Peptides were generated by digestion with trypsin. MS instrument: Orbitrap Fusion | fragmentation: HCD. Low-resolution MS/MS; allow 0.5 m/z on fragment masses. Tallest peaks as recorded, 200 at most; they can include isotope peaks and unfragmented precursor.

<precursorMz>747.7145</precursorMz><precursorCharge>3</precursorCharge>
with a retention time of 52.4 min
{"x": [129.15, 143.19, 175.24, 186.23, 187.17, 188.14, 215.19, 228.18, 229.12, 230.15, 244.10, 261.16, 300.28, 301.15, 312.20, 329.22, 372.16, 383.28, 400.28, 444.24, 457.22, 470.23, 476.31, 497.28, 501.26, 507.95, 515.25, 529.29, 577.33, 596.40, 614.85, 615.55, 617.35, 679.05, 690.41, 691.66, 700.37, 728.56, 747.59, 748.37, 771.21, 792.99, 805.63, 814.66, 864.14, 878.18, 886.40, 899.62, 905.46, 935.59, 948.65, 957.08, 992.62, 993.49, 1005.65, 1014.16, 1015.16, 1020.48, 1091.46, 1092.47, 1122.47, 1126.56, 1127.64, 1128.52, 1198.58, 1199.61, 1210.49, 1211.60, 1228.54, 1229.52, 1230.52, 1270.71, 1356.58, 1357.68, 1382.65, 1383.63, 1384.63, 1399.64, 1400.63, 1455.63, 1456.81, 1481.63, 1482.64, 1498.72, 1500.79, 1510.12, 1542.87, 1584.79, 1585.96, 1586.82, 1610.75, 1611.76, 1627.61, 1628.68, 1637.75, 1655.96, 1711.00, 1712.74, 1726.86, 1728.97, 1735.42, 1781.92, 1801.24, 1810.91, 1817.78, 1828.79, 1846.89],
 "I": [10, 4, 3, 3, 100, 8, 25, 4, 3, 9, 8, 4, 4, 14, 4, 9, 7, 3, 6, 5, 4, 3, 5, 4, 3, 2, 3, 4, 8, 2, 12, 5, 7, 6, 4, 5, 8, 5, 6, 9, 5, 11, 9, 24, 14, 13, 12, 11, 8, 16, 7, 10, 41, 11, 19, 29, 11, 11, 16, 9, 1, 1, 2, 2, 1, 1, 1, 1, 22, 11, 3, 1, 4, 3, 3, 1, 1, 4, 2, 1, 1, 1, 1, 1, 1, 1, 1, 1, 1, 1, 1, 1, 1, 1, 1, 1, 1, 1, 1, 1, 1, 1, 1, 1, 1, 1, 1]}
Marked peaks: no assignments
Proposed peptide: not identified
Measured neutral mass: 2240.122 Da